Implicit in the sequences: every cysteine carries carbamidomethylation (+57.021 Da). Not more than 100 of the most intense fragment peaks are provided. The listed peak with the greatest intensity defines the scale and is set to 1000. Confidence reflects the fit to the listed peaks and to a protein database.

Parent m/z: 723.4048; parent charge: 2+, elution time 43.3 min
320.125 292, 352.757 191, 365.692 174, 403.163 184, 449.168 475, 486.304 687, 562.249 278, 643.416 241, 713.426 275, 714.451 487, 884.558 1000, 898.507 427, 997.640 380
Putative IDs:
* N(deam)GFELGLAALAQLK, 0.85
Modified residues: deamidation on N1
Chemical formula: C66H108N16O20
Theoretical neutral mass: 1444.7926 Da
Precursor error: +1.7 ppm
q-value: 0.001
Neutral mass: 1444.795 Da
Stretches of unproven order: N1-F3, G6-L7, A9-K14
Peak labels:
643.42	y6
714.45	y7 +A
884.56	y9 +GL
997.64	y10 +L
320.13	b3 +N(deam)GF
449.17	b4 +E
562.25	b5 +L

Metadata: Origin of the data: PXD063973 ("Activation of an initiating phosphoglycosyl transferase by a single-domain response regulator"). This one is from Myxococcus xanthus DK 1622. Sample conditions: strain: DK1622 background; material: cells. Proteins were cut into peptides with trypsin. Precursors were fragmented using HCD; instrument: Orbitrap Exploris 480.